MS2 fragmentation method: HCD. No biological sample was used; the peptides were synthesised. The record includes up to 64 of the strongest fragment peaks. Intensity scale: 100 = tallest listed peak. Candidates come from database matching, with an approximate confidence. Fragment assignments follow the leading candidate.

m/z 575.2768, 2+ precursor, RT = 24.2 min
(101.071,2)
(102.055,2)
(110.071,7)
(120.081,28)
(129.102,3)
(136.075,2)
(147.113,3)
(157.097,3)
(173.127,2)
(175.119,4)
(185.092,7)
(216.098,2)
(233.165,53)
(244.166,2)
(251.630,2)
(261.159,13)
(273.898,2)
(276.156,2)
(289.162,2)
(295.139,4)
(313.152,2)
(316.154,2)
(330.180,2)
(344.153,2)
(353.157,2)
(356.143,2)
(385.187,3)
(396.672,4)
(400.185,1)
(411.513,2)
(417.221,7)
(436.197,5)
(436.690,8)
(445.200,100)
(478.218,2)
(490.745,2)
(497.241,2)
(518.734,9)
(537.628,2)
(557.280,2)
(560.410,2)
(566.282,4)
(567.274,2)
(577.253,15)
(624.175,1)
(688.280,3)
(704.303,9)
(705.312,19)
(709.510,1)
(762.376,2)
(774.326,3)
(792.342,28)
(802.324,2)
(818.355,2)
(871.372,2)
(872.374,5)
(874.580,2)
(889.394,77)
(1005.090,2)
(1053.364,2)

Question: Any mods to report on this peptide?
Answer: Yes, namely carbamidomethylation on C6.

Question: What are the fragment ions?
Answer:
| m/z | ion |
|---|---|
| 175.12 | y1 |
| 289.16 | y2 |
| 417.22 | y4 |
| 577.25 | y5 |
| 705.31 | y6 |
| 353.16 | y6(2+) |
| 792.34 | y7 |
| 396.67 | y7(2+) |
| 889.39 | y8 |
| 445.20 | y8(2+) |
| 518.73 | y9(2+) |
| 261.16 | b2 |
| 688.28 | y6-NH3 |
| 774.33 | y7-H2O |
| 872.37 | y8-NH3 |
| 436.20 | y8-H2O(2+) |
| 436.69 | y8-NH3(2+) |
| 233.17 | a2 |
| 157.10 | int PS-CO |
| 185.09 | int PS |
| 216.10 | int SQ |
| 295.14 | int PSQ-H2O |
| 313.15 | int PSQ |
| 101.07 | Imm-Q |
| 120.08 | Imm-F |

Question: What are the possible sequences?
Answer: LFPSQC(cam)GANR
Reliability: secure